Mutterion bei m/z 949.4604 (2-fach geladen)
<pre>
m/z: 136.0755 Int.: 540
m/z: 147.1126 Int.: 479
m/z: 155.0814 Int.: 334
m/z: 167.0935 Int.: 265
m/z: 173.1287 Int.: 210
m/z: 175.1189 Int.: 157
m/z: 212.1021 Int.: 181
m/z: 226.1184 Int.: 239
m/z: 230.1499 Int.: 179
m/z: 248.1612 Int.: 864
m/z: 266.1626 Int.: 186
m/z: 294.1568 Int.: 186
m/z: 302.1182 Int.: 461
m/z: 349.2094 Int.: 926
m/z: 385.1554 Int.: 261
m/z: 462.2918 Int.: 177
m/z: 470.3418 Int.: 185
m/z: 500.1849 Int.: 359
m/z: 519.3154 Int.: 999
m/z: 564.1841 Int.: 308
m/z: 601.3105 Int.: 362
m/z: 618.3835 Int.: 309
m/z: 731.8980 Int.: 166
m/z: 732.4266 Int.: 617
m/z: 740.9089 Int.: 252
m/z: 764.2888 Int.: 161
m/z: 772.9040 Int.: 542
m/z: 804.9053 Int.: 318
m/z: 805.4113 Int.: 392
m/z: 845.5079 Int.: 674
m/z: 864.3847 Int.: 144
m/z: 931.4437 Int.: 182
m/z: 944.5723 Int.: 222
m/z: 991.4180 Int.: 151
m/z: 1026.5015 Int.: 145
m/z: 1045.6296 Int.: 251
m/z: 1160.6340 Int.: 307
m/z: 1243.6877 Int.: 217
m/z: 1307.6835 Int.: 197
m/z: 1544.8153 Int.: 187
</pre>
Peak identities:
y1	147.1126
y2	248.1612
y3	349.2094
y4	462.2918
y5	519.3154
y6	618.3835
y7	732.4266
y8	845.5079
y9	944.5723
y10	1045.6296
y12	1307.6835
y15^2	804.9053
y2-H2O	230.1499
y12-CH4SO	1243.6877
y15-CH4SO^2	772.9040
int(PG)	155.0814
int(PGM(ox))	302.1182
int(PGM(ox)M(ox)D)	564.1841
y15^2 M+1	805.4113
First choice: ASMPGM(ox)M(ox)DTVLNVGLTTK - 0.98
Elemental formula: C78H136N20O28S3
Calculated monoisotopic mass: 1896.8995 Da
Error: +3.5 ppm
Matched intensity: 64%
Bonds covered: 12 of 17
Species: Nitrospira moscoviensis
Residues whose order the peaks leave open: A1-M3, P4-M6, M7-D8

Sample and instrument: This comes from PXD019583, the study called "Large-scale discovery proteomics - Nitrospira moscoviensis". The sample was prepared from Nitrospira moscoviensis. Sample details: strain: M-1; genome: NZ_CP011801.1; material: cells; medium: NOB mineral salts medium with nitrite; setting: membrane bioreactor, steady state; extract: membrane protein fraction (DDM solubilised). Digestion was done with trypsin. The mass spectrometer was Q Exactive.